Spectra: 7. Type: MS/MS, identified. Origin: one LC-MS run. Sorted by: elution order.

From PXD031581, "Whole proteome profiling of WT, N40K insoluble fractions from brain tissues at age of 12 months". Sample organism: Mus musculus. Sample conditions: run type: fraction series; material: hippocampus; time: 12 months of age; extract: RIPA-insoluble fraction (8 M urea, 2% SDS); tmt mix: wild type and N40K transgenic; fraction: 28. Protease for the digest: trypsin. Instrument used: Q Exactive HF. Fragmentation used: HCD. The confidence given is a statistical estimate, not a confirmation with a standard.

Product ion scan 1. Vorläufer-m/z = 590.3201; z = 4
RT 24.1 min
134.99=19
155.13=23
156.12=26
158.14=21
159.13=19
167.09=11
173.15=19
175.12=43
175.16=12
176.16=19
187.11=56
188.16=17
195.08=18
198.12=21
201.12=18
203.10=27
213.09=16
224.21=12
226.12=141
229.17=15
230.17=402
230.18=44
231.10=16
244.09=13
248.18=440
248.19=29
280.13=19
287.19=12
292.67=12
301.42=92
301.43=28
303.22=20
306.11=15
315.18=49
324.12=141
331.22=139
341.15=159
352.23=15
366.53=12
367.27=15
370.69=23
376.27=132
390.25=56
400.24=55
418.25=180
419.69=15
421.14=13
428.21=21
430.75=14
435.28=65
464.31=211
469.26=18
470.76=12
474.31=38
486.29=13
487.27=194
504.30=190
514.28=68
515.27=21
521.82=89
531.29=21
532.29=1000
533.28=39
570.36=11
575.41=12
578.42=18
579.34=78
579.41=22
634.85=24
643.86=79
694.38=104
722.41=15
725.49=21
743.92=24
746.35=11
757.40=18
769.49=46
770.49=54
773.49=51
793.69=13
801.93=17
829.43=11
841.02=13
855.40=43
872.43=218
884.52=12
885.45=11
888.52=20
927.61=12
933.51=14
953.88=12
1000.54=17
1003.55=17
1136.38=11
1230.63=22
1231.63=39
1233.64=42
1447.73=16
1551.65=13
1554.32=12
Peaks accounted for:
- b3+, 532.29
- cleaved tag, 230.17
- b6+, 872.43
- y4++, 464.31
- a3+, 504.30
- b2+, 418.25
- int. PQD, 341.15
- int. PQ, 226.12
- b1+, 331.22
- y1+, 376.27
- y8++, 694.38
- y5++, 521.82
- y7++, 643.86
- y6++, 579.34
- b3-H2O+, 514.28
- a2+, 390.25
- b2-H2O+, 400.24
- b6-NH3+, 855.40
- int. TE-CO, 203.10
- y7-H2O++, 634.85
- y9++, 743.92
- b3-NH3+, 515.27
- int. PQ-CO, 198.12
- a1+, 303.22
- b5+, 757.40
- int. VT, 201.12
- int. TE, 231.10
- int. TE-H2O, 213.09
- y2++, 367.27
- int. QD, 244.09
- y4+, 927.61
Assignment: [TMT6plex]-TSNPQDVTEDDGHK[TMT6plex]K[TMT6plex] (99%)

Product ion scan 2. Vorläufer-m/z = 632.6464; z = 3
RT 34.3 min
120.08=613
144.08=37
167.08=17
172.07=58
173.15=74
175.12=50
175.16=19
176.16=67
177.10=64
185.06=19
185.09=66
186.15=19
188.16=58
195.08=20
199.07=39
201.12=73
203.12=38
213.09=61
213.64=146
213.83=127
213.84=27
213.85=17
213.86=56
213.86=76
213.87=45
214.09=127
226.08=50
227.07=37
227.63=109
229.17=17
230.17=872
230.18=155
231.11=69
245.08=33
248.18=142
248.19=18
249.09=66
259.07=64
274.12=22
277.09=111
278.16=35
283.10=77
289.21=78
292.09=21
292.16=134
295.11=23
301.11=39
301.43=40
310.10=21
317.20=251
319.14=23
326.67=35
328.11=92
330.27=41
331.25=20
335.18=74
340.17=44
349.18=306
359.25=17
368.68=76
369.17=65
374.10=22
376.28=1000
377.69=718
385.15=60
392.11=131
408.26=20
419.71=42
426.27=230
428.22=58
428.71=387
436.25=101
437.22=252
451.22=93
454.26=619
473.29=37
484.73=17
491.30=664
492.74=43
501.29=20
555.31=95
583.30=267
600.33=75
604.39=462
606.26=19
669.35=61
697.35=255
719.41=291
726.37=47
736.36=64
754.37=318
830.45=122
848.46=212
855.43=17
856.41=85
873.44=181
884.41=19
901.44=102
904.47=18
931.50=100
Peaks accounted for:
- y1+, 376.28
- cleaved tag, 230.17
- b5++, 377.69
- y2+, 491.30
- b2+, 454.26
- imm(F), 120.08
- y3+, 604.39
- b5+, 754.37
- b4++, 349.18
- y4+, 719.41
- b3+, 583.30
- b4+, 697.35
- b1+, 317.20
- a2+, 426.27
- y5+, 848.46
- a6+, 873.44
- b3++, 292.16
- int. M[Oxidation]ED, 392.11
- y5-H2O+, 830.45
- int. M[Oxidation]E, 277.09
- b2++, 227.63
- b6+, 901.44
- b2-H2O+, 436.25
- y6-CH4SO+, 931.50
- a3+, 555.31
- b6++, 451.22
- a1+, 289.21
- int. ENG-H2O, 283.10
- b5-H2O++, 368.68
- int. M[Oxidation]E-CO, 249.09
- b5-NH3++, 369.17
- b5-H2O+, 736.36
- int. M[Oxidation]E-H2O, 259.07
- a4+, 669.35
- int. NG, 172.07
- a5+, 726.37
- b4-H2O++, 340.17
- int. ENG, 301.11
- int. NG-CO, 144.08
- int. ED-H2O, 227.07
- y2-H2O+, 473.29
- int. ED, 245.08
- int. NGF, 319.14
- int. FM[Oxidation], 295.11
- int. M[Oxidation]ED-H2O, 374.10
- b6-NH3+, 884.41
- y1-NH3+, 359.25
Assignment: [TMT6plex]-SHENGFM[Oxidation]EDLDK[TMT6plex] (99%)

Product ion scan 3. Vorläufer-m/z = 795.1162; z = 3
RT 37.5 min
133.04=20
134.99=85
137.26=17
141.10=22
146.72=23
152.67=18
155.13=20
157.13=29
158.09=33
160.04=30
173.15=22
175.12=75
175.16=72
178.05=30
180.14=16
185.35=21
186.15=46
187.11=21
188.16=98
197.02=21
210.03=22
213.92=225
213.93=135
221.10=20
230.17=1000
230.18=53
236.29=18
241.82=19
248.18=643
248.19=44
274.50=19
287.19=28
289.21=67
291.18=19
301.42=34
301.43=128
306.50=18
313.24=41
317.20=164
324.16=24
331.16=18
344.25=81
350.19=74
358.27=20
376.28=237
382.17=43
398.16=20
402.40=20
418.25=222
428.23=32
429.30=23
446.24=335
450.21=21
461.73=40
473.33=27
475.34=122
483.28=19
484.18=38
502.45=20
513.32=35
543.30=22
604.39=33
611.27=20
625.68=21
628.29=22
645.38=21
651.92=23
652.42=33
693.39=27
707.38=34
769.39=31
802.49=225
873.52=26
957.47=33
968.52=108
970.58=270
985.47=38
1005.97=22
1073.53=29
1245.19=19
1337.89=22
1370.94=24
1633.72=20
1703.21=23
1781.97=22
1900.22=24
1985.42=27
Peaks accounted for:
- cleaved tag, 230.17
- b2+, 446.24
- y7+, 970.58
- y1+, 376.28
- y5+, 802.49
- a2+, 418.25
- b1+, 317.20
- y2+, 475.34
- a1+, 289.21
- b7+, 985.47
- b9++, 707.38
- y3+, 604.39
- a7+, 957.47
- b2-H2O+, 428.23
- b5+, 769.39
- y6+, 873.52
- int. EPP, 324.16
- b3+, 543.30
- int. SEAK[TMT6plex], 645.38
- y1-H2O+, 358.27
- int. PPESEA, 611.27
Assignment: [TMT6plex]-SEPPESEAK[TMT6plex]PAPTEVK[TMT6plex] (99%)

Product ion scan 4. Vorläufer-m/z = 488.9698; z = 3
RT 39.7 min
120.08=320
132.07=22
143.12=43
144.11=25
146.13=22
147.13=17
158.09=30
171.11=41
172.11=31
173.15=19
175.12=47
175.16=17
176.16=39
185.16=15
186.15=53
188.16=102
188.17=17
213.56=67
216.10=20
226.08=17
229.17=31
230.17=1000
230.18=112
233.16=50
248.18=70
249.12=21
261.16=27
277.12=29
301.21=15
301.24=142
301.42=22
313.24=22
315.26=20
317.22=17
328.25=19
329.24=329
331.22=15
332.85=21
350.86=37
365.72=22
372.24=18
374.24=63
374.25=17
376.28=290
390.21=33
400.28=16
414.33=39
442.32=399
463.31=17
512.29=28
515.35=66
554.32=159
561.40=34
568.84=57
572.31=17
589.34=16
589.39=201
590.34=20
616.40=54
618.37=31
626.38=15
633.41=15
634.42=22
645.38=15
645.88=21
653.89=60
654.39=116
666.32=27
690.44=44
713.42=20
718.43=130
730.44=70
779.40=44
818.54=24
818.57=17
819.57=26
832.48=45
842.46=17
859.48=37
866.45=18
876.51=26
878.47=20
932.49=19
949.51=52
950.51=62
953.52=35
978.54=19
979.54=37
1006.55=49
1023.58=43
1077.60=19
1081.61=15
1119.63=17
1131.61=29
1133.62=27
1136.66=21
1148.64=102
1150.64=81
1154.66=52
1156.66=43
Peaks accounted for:
- cleaved tag, 230.17
- b2+, 442.32
- b1+, 329.24
- imm(F), 120.08
- y1+, 376.28
- b3+, 589.39
- a1+, 301.24
- b4+, 718.43
- y4-NH3+, 730.44
- y2-NH3+, 515.35
- y4++, 374.24
- y7++, 568.84
- y3-NH3+, 616.40
- int. IF-CO, 233.16
- y6-NH3+, 1006.55
- b5+, 832.48
- a4+, 690.44
- y6+, 1023.58
- a2+, 414.33
- y5-NH3+, 859.48
- a3+, 561.40
- int. FE, 277.12
- y6++, 512.29
- int. IF, 261.16
- y5+, 876.51
- y4-NH3++, 365.72
- int. FE-CO, 249.12
- y7+, 1136.66
- int. NT, 216.10
- y7-NH3+, 1119.63
- y3++, 317.22
Assignment: [TMT6plex]-VIFENTRK[TMT6plex] (99%)

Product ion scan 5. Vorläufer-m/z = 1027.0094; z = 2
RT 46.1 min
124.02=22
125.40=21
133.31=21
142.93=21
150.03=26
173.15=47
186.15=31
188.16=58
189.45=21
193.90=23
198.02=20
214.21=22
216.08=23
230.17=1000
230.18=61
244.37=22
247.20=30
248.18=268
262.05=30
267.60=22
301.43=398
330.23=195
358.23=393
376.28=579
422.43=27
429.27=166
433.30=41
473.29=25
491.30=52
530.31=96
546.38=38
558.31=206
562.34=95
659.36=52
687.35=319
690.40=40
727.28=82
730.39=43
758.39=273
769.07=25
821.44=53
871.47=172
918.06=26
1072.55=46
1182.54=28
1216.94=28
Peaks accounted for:
- cleaved tag, 230.17
- y1+, 376.28
- b1+, 358.23
- b4+, 687.35
- b5+, 758.39
- b3+, 558.31
- a1+, 330.23
- b6+, 871.47
- b2+, 429.27
- a3+, 530.31
- y3+, 562.34
- y5+, 821.44
- a4+, 659.36
- y2+, 491.30
- b8+, 1072.55
- a5+, 730.39
- y4+, 690.40
- y8+, 1182.54
- y2-H2O+, 473.29
Assignment: [TMT6plex]-QAEEALSNC[Carbamidomethyl]MQADK[TMT6plex] (99%)

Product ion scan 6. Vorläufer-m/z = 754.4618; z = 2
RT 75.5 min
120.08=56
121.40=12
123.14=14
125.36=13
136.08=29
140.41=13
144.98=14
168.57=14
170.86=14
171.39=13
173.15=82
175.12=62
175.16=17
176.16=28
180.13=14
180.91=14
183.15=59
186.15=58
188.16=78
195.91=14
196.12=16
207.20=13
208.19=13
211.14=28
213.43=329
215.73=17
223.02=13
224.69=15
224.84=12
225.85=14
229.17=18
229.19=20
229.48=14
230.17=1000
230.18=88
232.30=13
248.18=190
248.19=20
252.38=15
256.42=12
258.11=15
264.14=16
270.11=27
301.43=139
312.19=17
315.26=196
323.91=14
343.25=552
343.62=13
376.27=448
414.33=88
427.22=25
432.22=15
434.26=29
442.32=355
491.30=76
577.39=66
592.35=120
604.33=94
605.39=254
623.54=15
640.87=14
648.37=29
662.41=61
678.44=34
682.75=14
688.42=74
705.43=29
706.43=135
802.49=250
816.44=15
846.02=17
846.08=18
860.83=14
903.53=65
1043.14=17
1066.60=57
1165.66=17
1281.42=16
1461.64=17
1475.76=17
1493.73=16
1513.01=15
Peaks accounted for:
- cleaved tag, 230.17
- b1+, 343.25
- y1+, 376.27
- b2+, 442.32
- b3+, 605.39
- y5+, 802.49
- a1+, 315.26
- b4+, 706.43
- y3+, 592.35
- a2+, 414.33
- y2+, 491.30
- b4-H2O+, 688.42
- a3+, 577.39
- y6+, 903.53
- int. PL-CO, 183.15
- y7+, 1066.60
- a4+, 678.44
- y4+, 705.43
- imm(Y), 136.08
- int. PL, 211.14
- int. PLTD, 427.22
- y8+, 1165.66
- int. TPL, 312.19
Assignment: [TMT6plex]-LVYTPLTDK[TMT6plex] (99%)

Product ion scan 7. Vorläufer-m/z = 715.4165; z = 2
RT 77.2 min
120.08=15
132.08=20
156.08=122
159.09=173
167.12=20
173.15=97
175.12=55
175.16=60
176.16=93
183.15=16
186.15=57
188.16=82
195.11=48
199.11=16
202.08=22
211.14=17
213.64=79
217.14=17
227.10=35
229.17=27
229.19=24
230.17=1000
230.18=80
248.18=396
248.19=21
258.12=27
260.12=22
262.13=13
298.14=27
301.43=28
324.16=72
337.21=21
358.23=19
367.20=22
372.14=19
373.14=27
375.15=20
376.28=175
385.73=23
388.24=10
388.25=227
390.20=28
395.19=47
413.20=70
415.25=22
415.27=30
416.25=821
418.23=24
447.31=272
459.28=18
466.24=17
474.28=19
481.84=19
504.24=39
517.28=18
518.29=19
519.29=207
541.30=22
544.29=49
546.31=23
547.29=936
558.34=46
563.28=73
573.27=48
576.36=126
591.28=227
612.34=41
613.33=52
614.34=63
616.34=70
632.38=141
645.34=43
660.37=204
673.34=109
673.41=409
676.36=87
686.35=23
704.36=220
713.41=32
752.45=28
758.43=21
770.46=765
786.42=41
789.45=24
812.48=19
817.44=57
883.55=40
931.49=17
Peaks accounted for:
- cleaved tag, 230.17
- b2+, 547.29
- b1+, 416.25
- y5+, 770.46
- y4+, 673.41
- y2+, 447.31
- a1+, 388.25
- a2+, 519.29
- b3+, 660.37
- y1+, 376.28
- imm(W), 159.09
- a3+, 632.38
- y3+, 576.36
- int. PPE, 324.16
- int. PP, 195.11
- int. PPEA, 395.19
- y3-H2O+, 558.34
- y6+, 883.55
- int. PE, 227.10
- y5-H2O+, 752.45
- int. PEA, 298.14
- y5++, 385.73
- y4++, 337.21
- int. PP-CO, 167.12
- int. IP, 211.14
- int. IP-CO, 183.15
- int. PE-CO, 199.11
Assignment: [TMT6plex]-WMIPPEAK[TMT6plex] (99%)